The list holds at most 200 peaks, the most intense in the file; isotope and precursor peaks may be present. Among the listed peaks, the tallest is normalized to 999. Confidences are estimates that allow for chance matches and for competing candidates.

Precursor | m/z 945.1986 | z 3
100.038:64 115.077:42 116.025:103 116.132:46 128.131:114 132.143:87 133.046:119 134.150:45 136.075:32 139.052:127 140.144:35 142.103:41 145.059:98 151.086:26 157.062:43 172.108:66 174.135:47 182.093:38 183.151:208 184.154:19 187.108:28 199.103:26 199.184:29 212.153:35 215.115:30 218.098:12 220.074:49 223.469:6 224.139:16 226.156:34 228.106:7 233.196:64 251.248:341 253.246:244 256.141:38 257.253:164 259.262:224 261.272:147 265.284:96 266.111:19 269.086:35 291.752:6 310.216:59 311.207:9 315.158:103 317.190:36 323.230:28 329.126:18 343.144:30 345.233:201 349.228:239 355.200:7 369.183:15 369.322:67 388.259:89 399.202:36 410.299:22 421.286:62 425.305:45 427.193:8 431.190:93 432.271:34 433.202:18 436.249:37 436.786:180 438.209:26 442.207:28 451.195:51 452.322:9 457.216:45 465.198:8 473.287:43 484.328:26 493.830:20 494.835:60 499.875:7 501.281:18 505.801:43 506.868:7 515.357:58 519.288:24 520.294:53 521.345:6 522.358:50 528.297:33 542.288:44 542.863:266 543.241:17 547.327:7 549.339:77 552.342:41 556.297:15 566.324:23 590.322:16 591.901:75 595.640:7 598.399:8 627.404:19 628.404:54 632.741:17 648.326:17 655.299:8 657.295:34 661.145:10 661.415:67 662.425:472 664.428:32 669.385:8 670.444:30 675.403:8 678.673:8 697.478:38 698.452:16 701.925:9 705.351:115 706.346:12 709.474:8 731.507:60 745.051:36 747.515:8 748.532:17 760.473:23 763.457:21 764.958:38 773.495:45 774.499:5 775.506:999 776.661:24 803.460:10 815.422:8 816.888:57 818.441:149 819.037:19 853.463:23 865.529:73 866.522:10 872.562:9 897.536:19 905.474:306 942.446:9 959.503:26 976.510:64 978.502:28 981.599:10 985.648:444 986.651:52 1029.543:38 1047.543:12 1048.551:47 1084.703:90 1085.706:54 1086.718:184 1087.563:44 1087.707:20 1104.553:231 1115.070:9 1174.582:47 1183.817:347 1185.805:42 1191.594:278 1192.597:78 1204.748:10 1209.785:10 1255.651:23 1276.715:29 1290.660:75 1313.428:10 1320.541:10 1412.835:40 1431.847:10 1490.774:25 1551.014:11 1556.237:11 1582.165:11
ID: [TMTpro]-MIILPLVVC[Carbamidomethyl]SLVSGAASLDASSLGR
Chance of being right: 99%
Mods: a TMTpro tag on the N-terminus and carbamidomethylation on C9
Molecular formula: C118[13C]7H218N30[15N]2O37S2
Calculated monoisotopic mass: 2832.5778 Da
Intensity explained: 37%
Backbone bonds with an ion: 18 of 24
Neutral mass: 2832.574 Da
Peak annotations:
519.29 y5
590.32 y6
705.35 y7
818.44 y8
905.47 y9
976.51 y10
1047.54 y11
1104.55 y12
1191.59 y13
1290.66 y14
1490.77 y16
436.25 b1
549.34 b2
662.43 b3
775.51 b4
872.56 b5
985.65 b6
1084.70 b7
215.12 y2-17
501.28 y5-18
1029.54 y11-18
1174.58 y13-17
816.89 y17-18(2+)
1412.84 b10-18
521.35 a2
747.52 a4
128.13 reporter ion
132.14 reporter ion
134.15 reporter ion
986.65 b6 13C
1085.71 b7 13C
1192.60 y13 13C

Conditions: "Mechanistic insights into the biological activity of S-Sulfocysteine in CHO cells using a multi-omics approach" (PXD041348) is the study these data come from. Species sampled: Cricetulus griseus. The sample: run type: fraction series; strain: CHO-K1 GS; material: cells; extract: tryptic peptides, high pH reversed-phase fraction; fraction: fraction 1. Protease: trypsin. Spectra were acquired on timsTOF Pro.